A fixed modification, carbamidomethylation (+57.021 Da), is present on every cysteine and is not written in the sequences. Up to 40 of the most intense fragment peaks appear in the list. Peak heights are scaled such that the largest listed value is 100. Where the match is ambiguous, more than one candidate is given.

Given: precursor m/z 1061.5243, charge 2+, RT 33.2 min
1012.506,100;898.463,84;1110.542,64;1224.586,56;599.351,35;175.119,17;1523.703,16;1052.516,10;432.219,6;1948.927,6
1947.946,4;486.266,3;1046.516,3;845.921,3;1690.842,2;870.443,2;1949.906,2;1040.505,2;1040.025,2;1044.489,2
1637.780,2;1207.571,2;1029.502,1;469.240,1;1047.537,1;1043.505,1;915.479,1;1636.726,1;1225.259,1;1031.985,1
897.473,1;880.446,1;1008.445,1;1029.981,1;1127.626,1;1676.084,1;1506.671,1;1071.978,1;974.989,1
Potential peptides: {"SSTRPPSIADPDPSDLPVDR": 0.90}
PTMs: none
Formula: C89H144N26O34
Bonds covered: 7 of 19
Measured neutral mass: 2121.034 Da
Order not shown by the fragments: S1-R4, P5-A9, P11-D12, P13-D15, P17-D19
Matched peaks:
  175.119 y1
  432.219 b4
  469.240 y4-17
  486.266 y4
  599.351 y5
  845.921 y16^2+
  880.446 b9-17
  897.473 b9
  898.463 y8
  1012.506 b10
  1052.516 parent-18^2+
  1110.542 y10
  1207.571 b12-17
  1224.586 b12
  1506.671 b15-17
  1523.703 b15
  1690.842 y16
  1947.946 b19

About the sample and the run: Experimental condition: run type: standard. The technique used to fragment the peptides was HCD. No biological sample was used; the peptides were synthesised.